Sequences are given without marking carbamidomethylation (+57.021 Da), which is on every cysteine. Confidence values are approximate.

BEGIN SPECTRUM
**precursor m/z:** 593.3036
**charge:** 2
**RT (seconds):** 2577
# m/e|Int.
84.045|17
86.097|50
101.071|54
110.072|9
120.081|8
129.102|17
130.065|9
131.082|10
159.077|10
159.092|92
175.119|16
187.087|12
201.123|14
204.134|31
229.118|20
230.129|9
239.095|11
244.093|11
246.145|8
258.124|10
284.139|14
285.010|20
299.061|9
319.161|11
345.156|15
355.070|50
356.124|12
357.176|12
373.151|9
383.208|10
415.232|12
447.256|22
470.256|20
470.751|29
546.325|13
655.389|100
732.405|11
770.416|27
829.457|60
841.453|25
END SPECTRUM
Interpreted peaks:
ion	m/z
y1+	175.12
y6+	655.39
y7+	770.42
y8+	841.45
b2+	159.08
b3+	345.16
a2+	131.08
internal WAD	373.15
Q-NH3 immonium	84.05
L/I immonium	86.10
Q immonium	101.07
W immonium	159.09
Likeliest peptide: SAWADPAQALR
Assignment confidence: high
Precursor mass error: -1.0 ppm; Backbone bonds with an ion: 5 of 10; Source protein: Acyl-CoA carboxylase subunit epsilon (FRAAL1211, Q0RRE7); Protein's organism: Frankia alni; Order not fixed by the main ion series: S1-A2, P6-L10

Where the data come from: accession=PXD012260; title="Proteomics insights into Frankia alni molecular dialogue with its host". This one is from Frankia alni ACN14a. Sample details: strain: ACN14a. The protein sample was treated with trypsin for digestion. Measured on Q Exactive.